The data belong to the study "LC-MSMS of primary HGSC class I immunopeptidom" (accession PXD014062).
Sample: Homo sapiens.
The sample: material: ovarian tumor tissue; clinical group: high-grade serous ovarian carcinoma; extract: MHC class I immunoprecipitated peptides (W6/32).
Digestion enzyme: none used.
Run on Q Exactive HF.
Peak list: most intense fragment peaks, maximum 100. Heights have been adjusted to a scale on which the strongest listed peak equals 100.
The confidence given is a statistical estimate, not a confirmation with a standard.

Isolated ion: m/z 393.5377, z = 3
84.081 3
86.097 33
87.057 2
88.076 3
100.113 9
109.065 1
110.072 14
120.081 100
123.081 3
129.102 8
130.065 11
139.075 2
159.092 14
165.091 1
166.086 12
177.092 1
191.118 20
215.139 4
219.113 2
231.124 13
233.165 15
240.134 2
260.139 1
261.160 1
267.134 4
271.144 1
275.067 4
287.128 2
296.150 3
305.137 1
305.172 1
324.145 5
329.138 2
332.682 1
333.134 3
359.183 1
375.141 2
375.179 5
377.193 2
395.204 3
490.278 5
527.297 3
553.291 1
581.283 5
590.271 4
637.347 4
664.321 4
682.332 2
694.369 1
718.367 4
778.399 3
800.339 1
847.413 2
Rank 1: AFIEKHWTF [confident, 99%]
Elemental formula: C59H79N13O13 | Intensity explained: 69% | Backbone bonds with an ion: 6 of 8 | From protein: Cysteine-rich protein 2-binding protein (KAT14, Q9H8E8) | Protein's organism: Homo sapiens | Order taken from the database: A1-F2, H6-W7
Matched peaks: 166.086 y1, 267.134 y2, 590.271 y4, 718.367 y5, 847.413 y6, 219.113 b2, 191.118 a2, 233.165 internal FI-CO, 261.160 internal FI, 296.150 internal HW-CO, 324.145 internal HW, 377.193 internal EKH-H2O, 395.204 internal EKH, 553.291 internal KHWT, 581.283 internal EKHW, 84.081 Imm-K-NH3, 86.097 Imm-L/I, 110.072 Imm-H, 120.081 Imm-F, 159.092 Imm-W